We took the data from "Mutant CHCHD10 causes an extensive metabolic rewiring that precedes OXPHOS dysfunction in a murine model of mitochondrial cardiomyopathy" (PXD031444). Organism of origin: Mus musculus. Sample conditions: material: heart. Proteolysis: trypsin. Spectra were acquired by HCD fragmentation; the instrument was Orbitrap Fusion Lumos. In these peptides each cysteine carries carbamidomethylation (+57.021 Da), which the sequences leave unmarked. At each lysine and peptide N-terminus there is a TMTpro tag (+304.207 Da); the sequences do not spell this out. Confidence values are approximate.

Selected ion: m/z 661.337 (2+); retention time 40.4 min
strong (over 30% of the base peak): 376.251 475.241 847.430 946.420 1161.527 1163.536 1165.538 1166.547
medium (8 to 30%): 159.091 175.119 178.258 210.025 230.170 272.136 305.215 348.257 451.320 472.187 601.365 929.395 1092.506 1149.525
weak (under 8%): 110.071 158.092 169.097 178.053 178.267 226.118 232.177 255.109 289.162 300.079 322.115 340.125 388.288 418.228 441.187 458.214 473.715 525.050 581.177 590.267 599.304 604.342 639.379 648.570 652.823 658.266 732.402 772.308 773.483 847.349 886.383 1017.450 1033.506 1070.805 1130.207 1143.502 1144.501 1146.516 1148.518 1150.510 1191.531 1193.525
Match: APQMDWNR
Confidence: 99%
Lower-ranked matches: none close
Modified residues: only the fixed ones | Monoisotopic mass: 1320.6569 Da | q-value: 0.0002 | Protein: Na(+)/H(+) exchange regulatory cofactor NHE-RF2 (Nherf2, Q9JHL1) | Observed mass: 1320.659 Da | Residues the ladder does not order: P2-Q3
Explained peaks: 175.119 -> y1 +R; 289.162 -> y2 +N; 475.241 -> y3 +W; 590.267 -> y4 +D; 946.420 -> y7 +PQM; 473.715 -> y7^2+; 376.251 -> b1 +A; 601.365 -> b3 +PQ; 732.402 -> b4 +M; 847.430 -> b5 +D; 1033.506 -> b6 +W; 158.092 -> y1-17; 272.136 -> y2-17; 458.214 -> y3-17; 929.395 -> y7-17; 348.257 -> a1; 652.823 -> parent-17^2+; 226.118 -> internal PQ; 472.187 -> internal PQMD; 658.266 -> internal PQMDW; 772.308 -> internal PQMDWN; 159.091 -> immonium W; 305.215 -> cleaved tag